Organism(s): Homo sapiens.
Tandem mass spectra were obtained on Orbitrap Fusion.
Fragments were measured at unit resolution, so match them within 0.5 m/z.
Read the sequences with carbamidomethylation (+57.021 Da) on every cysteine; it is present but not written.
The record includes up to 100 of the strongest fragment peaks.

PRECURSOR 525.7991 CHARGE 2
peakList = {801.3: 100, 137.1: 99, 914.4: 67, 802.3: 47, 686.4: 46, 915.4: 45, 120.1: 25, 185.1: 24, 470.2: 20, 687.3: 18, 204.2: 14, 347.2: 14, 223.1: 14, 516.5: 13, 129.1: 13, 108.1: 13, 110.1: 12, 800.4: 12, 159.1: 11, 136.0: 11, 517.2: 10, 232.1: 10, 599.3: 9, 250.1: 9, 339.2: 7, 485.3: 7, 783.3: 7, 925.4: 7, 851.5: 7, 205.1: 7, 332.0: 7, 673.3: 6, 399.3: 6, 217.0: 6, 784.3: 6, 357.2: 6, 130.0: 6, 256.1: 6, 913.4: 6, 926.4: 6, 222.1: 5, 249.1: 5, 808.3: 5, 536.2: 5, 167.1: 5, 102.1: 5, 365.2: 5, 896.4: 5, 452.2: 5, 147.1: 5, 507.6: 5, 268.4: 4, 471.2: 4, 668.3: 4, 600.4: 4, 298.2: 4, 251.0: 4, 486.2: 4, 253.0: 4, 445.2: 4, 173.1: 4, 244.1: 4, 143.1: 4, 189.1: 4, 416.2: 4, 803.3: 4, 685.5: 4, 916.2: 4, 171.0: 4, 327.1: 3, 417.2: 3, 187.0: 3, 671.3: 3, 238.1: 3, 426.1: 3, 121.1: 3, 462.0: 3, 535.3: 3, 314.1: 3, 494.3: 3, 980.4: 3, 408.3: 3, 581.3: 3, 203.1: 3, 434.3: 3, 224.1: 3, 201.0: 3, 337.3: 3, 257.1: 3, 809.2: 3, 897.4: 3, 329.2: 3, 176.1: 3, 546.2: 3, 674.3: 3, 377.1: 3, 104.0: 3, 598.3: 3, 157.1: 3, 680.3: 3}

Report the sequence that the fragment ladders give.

With a charge of 2+, the precursor at m/z 525.7991 amounts to 1049.584 Da as a neutral molecule.

Stepping through the y ions from the C-terminus, beginning from water plus a proton (19.018):
y? 185.1: +166.1 = an unassigned stretch
y? 256.1: +71.0 = A
y? 357.2: +101.1 = T
y? 470.2: +113.0 = L/I
y? 599.3: +129.1 = E
y? 686.4: +87.1 = S
y? 801.3: +114.9 = D
y? 914.4: +113.1 = L/I
MH+ exceeds the last y ion by 136.2, corresponding to an unassigned stretch

b ions in order from the N-terminus, measured from a proton (1.007):
b? 250.1: +249.1 = an unassigned stretch
b? 365.2: +115.1 = D

Partial sequence: <136.2>LDSELTA<166.1>. Any L could be I.

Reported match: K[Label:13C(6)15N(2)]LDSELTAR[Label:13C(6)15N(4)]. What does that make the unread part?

K[Label:13C(6)15N(2)] weighs 136.109, for the gap of 136.2.
R[Label:13C(6)15N(4)] weighs 166.109, for the gap of 166.1.
Its calculated mass is 1049.584 Da, and the precursor gives 1049.584.

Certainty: very high, 99%
Assignments: 167.1 y1-H2O, 185.1 y1, 222.1 a2, 232.1 b2-H2O, 238.1 y2-H2O, 250.1 b2, 256.1 y2, 337.3 a3, 339.2 y3-H2O, 347.2 b3-H2O, 357.2 y3, 365.2 b3, 470.2 y4, 471.2 y4 isotope, 599.3 y5, 600.4 y5 isotope, 668.3 y6-H2O, 686.4 y6, 687.3 y6 isotope, 783.3 y7-H2O, 801.3 y7, 802.3 y7 isotope, 896.4 y8-H2O, 914.4 y8, 915.4 y8 isotope